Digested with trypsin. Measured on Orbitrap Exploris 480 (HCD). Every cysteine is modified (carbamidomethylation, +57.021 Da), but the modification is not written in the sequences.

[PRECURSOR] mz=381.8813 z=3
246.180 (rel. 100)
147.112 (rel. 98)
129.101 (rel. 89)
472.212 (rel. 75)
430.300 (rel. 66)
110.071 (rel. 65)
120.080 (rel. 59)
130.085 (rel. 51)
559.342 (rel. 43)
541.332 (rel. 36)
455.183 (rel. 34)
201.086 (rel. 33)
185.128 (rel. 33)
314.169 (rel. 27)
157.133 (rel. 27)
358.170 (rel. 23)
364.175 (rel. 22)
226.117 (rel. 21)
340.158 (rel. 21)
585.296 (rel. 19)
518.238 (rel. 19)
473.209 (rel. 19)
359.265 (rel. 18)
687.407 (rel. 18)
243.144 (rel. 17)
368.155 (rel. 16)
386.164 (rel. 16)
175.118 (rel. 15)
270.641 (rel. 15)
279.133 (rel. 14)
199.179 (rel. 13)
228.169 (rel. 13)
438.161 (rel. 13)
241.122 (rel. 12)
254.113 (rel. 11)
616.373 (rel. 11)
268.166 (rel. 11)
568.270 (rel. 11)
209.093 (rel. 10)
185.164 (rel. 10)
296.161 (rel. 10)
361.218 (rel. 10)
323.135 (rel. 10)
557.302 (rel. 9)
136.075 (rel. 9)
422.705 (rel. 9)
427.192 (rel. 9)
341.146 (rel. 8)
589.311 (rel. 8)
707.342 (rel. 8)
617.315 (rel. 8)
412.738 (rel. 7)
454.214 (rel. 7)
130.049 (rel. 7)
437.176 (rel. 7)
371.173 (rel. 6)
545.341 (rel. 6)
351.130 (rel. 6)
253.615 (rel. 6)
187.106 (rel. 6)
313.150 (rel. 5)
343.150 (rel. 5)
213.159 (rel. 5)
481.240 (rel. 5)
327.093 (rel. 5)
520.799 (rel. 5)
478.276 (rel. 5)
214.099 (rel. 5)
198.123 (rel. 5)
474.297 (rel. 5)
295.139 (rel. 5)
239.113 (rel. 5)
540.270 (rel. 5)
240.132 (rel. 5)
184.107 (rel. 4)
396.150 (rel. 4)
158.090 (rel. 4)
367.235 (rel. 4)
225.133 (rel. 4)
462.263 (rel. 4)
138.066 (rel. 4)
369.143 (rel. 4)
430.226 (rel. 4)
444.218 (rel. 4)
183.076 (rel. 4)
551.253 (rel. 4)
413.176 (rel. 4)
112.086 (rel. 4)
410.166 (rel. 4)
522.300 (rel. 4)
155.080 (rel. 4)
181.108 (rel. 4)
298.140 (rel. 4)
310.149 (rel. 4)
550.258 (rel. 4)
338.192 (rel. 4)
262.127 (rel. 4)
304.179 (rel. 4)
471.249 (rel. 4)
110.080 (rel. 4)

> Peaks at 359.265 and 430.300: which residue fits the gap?
The spacing comes out at 71.035. That corresponds to alanine (A), residue mass 71.037.

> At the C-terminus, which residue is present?
Lysine (K)

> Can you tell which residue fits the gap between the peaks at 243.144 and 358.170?
Gap 115.026: aspartate (D), residue mass 115.027.

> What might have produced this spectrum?
NKDNIEAIVK
Est. probability: 99%

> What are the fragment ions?
246.18 [y2+], 147.11 [y1+], 129.10 [y1-H2O+], 472.21 [b4+], 430.30 [y4+], 130.09 [y1-NH3+], 559.34 [y5+], 541.33 [y5-H2O+], 455.18 [b4-NH3+], 201.09 [int. EA], 185.13 [int. AI], 314.17 [int. IEA], 157.13 [int. AI-CO], 358.17 [b3+], 226.12 [b2-NH3+], 340.16 [b3-H2O+], 585.30 [b5+], 359.27 [y3+], 243.14 [b2+], 228.17 [y2-H2O+], 568.27 [b5-NH3+], 185.16 [int. IV-CO], 296.16 [int. IEA-H2O], 557.30 [a5+], 341.15 [b3-NH3+], 213.16 [int. IV], 225.13 [b2-H2O+], 444.22 [a4+], 183.08 [int. EA-H2O]

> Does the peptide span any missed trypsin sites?
1 found, after K2.

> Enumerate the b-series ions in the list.
b2, b3, b4 and b5.

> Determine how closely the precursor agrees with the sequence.
Calc. m/z 381.8838, error -6.5 ppm.